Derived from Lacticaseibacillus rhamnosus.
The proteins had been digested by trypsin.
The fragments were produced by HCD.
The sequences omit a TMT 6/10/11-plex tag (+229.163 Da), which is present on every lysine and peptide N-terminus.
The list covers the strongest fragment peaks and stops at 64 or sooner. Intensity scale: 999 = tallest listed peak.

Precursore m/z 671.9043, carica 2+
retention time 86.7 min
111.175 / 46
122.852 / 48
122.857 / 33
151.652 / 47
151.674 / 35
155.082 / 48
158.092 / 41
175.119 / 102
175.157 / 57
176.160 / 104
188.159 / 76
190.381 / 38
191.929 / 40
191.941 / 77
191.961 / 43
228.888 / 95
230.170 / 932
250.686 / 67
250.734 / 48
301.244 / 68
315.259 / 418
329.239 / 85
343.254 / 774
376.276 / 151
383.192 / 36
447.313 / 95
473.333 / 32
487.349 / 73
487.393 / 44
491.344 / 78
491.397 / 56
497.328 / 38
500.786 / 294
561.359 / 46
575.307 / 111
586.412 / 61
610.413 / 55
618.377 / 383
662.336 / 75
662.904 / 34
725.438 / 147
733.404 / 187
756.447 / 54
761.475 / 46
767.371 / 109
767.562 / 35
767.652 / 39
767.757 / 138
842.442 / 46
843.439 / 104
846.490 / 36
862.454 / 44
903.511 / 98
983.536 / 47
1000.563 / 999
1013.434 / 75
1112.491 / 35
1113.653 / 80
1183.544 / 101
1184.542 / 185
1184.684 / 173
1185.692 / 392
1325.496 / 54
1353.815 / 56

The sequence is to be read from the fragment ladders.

Precursor at m/z 671.9043 and 2+, hence neutral mass 1341.794 Da.

Beginning at water plus a proton (19.018), read the y ions from the C-terminus:
y1 376.276: +357.258 = K(+229.16)
y2 447.313: +71.037 = A
y3 561.359: +114.046 = N
y4 618.377: +57.018 = G
y5 733.404: +115.027 = D
y6 846.490: +113.086 = L/I
y7 903.511: +57.021 = G
y8 1000.563: +97.052 = P
From the final y ion to the full peptide (MH+): 342.24 = L/I with the terminal +229.16

Start at 1.007 (a proton) and follow the b series from the N-terminus:
b1 343.254: +342.247 = L/I with the terminal +229.16
b3 497.328: +154.074 = tentatively G + P, order unknown
b4 610.413: +113.085 = L/I
b5 725.438: +115.025 = D

We match the spectrum to LPGIDGNAK, calculated mass 1341.802 Da. These steps cannot tell L from I.

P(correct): 0.90
Explained peaks: {"376.276": "y1", "447.313": "y2", "561.359": "y3", "618.377": "y4", "733.404": "y5", "846.490": "y6", "903.511": "y7", "1000.563": "y8", "500.786": "y8^2+", "343.254": "b1", "497.328": "b3", "610.413": "b4", "725.438": "b5", "983.536": "y8-17", "315.259": "a1", "662.904": "precursor-18^2+", "155.082": "internal PG", "383.192": "internal PGID", "230.170": "cleaved tag"}